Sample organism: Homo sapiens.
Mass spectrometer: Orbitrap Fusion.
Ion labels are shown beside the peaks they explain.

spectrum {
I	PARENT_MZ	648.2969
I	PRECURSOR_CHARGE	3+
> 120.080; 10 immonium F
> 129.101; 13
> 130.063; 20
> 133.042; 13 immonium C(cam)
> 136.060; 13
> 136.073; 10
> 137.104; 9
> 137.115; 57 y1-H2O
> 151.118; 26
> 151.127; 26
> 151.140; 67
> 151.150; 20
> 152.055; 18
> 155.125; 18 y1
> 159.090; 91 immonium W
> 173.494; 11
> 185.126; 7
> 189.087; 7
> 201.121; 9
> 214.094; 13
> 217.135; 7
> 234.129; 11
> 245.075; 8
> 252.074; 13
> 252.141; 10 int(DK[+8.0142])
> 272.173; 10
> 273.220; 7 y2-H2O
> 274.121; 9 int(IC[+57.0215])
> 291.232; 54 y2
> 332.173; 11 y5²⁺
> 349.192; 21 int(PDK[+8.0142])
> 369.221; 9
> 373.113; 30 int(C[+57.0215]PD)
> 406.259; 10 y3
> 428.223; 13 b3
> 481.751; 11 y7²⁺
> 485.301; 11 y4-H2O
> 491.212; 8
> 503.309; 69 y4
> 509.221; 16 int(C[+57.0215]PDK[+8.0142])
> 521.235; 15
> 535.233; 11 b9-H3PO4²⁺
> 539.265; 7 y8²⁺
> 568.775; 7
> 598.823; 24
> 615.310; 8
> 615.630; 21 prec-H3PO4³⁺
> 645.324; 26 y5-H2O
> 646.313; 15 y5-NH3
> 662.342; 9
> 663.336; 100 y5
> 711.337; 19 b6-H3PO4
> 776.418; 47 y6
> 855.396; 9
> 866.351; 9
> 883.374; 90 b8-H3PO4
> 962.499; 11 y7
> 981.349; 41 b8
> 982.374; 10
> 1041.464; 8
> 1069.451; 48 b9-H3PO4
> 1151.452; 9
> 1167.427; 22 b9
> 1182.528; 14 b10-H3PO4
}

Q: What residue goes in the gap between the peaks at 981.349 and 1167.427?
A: Observed difference: 186.078. Matching residue: tryptophan (W). Residue mass: 186.079.

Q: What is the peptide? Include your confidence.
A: {"NFR[+10.0083]VS[+79.9663]DGDWIC[+57.0215]PDK[+8.0142]K[+8.0142]": 0.99}